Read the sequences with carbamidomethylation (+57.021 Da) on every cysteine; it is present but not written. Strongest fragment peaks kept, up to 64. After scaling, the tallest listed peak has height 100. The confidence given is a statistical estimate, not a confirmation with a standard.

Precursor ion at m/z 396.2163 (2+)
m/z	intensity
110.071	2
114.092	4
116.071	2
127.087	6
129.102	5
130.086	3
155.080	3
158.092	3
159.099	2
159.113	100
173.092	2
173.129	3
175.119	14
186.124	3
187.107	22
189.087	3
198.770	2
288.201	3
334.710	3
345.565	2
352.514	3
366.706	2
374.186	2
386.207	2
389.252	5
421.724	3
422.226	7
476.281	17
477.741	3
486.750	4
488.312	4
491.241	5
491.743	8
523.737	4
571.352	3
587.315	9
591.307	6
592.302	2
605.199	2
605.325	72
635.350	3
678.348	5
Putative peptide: SVESTLR (almost certain, 98%)
Modified residues: none | Molecular formula: C32H58N10O13 | Intensity explained: 69% | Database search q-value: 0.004 | Protein match: Rho-associated protein kinase 2 (Rock2, P70336) | Organism: Mus musculus | Neutral mass: 790.418 Da
Ion assignments: 175.119 is y1, 288.201 is y2, 389.252 is y3, 476.281 is y4, 605.325 is y5, 187.107 is b2, 158.092 is y1-NH3, 587.315 is y5-H2O, 159.113 is a2, 189.087 is internal ST

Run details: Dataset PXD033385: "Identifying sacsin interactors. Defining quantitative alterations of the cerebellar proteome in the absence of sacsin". The study's record names Homo sapiens and Mus musculus. Recorded for this sample: strain: C57BL/6; material: cerebellum; genotype: wild type; extract: whole tissue lysate (8 M urea); method: Orbitrap Exploris 480. Digest: trypsin. Fragmentation was done with HCD.